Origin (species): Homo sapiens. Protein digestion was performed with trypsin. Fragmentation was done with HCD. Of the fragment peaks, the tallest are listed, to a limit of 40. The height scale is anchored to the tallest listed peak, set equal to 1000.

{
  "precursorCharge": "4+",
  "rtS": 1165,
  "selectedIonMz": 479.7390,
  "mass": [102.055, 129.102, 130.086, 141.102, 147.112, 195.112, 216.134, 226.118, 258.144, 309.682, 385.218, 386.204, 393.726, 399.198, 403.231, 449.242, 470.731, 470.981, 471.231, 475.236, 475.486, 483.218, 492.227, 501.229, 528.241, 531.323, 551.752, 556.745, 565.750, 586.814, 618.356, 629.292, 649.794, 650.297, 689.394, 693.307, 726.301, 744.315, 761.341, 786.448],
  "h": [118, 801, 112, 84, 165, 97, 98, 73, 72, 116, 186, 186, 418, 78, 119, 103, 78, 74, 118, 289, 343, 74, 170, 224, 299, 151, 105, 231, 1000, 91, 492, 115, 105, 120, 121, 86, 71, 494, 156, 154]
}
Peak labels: 147.112 -> y1; 403.231 -> y3; 531.323 -> y4; 618.356 -> y5; 309.682 -> y5^2; 689.394 -> y6; 786.448 -> y7; 393.726 -> y7^2; 586.814 -> y10^2; 399.198 -> b3; 528.241 -> b4; 629.292 -> b5; 744.315 -> b6; 501.229 -> b8^2; 565.750 -> b9^2; 649.794 -> b11^2; 693.307 -> b12^2; 129.102 -> y1-H2O; 130.086 -> y1-NH3; 258.144 -> y2-NH3; 385.218 -> y3-H2O; 386.204 -> y3-NH3; 449.242 -> y8-H2O^2; 726.301 -> b6-H2O; 492.227 -> b8-H2O^2; 556.745 -> b9-H2O^2; 475.236 -> precursor-H2O^4; 475.486 -> precursor-NH3^4; 216.134 -> internal SK; 102.055 -> Imm-E; 650.297 -> b11^2 M+1
Rank 1: [Acetyl]-AREETDKEEPASKQQK, 99%
Mods: acetylation on the N-terminus
Formula: C78H130N24O32
Calculated mass: 1914.9283 Da
Bond coverage: 11 of 15
Protein: Lupus La protein (SSB, P05455)
Position in protein: 385-400
Protein's organism: Homo sapiens
Residues whose order the peaks leave open: A1-E3, K7-E8